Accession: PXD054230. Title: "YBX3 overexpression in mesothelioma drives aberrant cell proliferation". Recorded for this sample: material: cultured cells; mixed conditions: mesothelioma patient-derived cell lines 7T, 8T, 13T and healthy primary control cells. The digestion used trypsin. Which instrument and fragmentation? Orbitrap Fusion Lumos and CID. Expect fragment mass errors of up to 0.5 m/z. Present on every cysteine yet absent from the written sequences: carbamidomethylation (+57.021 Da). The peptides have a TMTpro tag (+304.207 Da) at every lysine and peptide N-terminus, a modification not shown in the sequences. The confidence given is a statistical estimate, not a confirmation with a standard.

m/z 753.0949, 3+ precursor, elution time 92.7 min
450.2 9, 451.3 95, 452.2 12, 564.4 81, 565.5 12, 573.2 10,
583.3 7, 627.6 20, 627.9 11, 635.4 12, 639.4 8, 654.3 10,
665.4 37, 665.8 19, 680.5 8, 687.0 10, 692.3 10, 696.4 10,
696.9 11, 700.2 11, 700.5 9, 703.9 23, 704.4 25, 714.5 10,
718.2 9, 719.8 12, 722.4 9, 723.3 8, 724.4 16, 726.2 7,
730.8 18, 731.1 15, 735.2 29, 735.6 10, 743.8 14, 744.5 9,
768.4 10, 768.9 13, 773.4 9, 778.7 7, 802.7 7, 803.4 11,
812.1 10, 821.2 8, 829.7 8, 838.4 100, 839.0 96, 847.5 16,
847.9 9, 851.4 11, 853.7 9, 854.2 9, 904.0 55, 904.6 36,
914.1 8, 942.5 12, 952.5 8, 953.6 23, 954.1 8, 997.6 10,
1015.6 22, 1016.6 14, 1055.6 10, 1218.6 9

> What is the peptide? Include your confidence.
* IAVMSFPAEGVESALK (0.99)

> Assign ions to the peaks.
838.4 b14-H2O++; 451.3 y1; 564.4 y2; 904.0 b15++; 953.6 b6; 703.9 b11++; 847.5 b14++; 565.5 y2 13C; 452.2 y1 13C; 635.4 y3; 851.4 y5; 812.1 b13++; 654.3 b10++; 768.4 b12++; 722.4 y4

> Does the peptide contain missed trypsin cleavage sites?
It has none.

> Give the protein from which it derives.
Cyclin-G-associated kinase (GAK, O14976), residues 417 to 432.

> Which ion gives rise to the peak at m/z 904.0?
The ion b15++ accounts for m/z 904.0: the first 15 residues (IAVMSFPAEGVESAL), charge 2+.

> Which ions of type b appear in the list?
b6, b10, b11, b12, b13, b14 and b15.